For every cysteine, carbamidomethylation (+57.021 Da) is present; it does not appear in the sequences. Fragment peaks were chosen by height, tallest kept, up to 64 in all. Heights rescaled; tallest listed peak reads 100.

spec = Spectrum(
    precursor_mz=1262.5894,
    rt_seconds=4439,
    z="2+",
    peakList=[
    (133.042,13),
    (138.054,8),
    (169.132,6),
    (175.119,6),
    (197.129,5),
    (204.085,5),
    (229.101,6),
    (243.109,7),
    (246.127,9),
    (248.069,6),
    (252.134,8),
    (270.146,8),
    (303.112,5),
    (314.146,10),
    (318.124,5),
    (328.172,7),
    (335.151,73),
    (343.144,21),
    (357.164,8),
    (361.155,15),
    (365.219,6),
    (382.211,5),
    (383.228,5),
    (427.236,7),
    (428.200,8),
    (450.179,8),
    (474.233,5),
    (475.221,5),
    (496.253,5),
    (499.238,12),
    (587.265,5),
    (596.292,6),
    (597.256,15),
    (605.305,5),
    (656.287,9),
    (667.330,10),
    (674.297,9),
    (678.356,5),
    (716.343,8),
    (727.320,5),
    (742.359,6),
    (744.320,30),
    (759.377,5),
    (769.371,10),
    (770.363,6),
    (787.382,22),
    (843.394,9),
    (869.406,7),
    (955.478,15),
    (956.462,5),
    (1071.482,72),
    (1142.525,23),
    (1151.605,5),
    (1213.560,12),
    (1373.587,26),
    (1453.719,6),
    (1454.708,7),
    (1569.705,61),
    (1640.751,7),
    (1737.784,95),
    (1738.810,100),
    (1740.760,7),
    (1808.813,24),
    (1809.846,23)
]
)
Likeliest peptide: LSCIGGQAPAPVCAAPMVFFDCR (prob. 0.99)
Precursor mass error: +4.4 ppm; Backbone bonds with an ion: 16 of 22; From protein: Mucin-5AC (MUC5AC, P98088); Organism: Homo sapiens; Precursor neutral mass: 2523.164 Da; Order not fixed by the main ion series: L1-C3, G5-Q7, P11-V12, P16-M17
Peak identities:
- y1, 175.119
- y2, 335.151
- y3, 450.179
- y4, 597.256
- y5, 744.320
- y6, 843.394
- y8, 1071.482
- y9, 1142.525
- y10, 1213.560
- y11, 1373.587
- y13, 1569.705
- y14, 1640.751
- y15, 1737.784
- y15^2, 869.406
- y16, 1808.813
- b3, 361.155
- b4, 474.233
- b7, 716.343
- b8, 787.382
- b10, 955.478
- b12, 1151.605
- b15, 1453.719
- y2-17, 318.124
- b3-18, 343.144
- b8-18, 769.371
- b8-17, 770.363
- internal-PV, 197.129
- internal-PM, 229.101
- internal-GGQ, 243.109
- internal-SC, 248.069
- internal-CAA, 303.112
- internal-GGQA, 314.146
- internal-PMV, 328.172
- internal-PVC, 357.164
- internal-PAPV, 365.219
- internal-APVC, 428.200
- internal-PVCAA, 499.238
- internal-PAPVCA, 596.292
- immonium C(cam), 133.042

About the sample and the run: The sample originates from Homo sapiens. Protein digestion was performed with trypsin. Spectra from Orbitrap Eclipse, fragmentation method HCD.